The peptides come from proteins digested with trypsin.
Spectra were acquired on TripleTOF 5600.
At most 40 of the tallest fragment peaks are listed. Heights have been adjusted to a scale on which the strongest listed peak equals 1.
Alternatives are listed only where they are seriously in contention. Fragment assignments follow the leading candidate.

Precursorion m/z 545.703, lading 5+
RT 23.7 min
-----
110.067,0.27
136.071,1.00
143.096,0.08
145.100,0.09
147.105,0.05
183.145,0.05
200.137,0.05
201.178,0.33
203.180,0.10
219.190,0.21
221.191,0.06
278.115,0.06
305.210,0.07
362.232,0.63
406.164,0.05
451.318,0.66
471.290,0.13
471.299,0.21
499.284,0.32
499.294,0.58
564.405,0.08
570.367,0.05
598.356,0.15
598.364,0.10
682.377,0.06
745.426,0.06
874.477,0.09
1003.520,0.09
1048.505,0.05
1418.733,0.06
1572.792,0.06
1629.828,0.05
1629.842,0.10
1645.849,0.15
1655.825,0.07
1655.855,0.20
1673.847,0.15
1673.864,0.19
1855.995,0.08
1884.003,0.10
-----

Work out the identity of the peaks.
451.318 (y1), 362.232 (b1), 499.294 (b2), 471.299 (a2), 1645.849 (a12), 1673.847 (b12), 1884.003 (b14), 598.364 (b3), 1003.520 (b6), 874.477 (b5), 564.405 (y2), 1855.995 (a14), 1655.825 (b12-H2O), 1418.733 (b9), 745.426 (b4), 278.115 (internal YN), 1572.792 (b11), 406.164 (internal FEE), 570.367 (a3)

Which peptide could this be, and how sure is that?
[iTRAQ8plex]-GHVFEEMQRPGTPLYNIK[iTRAQ8plex]
Estimated probability: 99%
Also possible: -

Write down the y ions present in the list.
y1 and y2.